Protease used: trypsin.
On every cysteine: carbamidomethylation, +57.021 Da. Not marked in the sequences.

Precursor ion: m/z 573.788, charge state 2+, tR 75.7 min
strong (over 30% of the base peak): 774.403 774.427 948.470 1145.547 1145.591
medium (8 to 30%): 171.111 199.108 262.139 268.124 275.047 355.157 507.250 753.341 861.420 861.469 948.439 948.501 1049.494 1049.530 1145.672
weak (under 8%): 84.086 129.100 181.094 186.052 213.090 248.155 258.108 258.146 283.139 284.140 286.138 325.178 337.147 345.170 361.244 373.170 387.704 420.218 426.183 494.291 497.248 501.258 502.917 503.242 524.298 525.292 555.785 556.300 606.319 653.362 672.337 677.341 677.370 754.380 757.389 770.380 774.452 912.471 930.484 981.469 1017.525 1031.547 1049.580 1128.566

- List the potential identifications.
  PTSSPAVSSGTR, confident

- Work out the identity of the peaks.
  171.111 is a_2, 181.094 is b_2-H2O, 199.108 is b_2, 258.146 is a_3, 286.138 is b_3, 355.157 is b_4-H2O, 373.170 is b_4, 387.704 is y_8++, 420.218 is y_4, 507.250 is y_5, 606.319 is y_6, 757.389 is y_8-NH3, 774.403 is y_8, 948.470 is y_10, 1049.530 is y_11

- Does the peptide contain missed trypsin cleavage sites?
  No missed sites.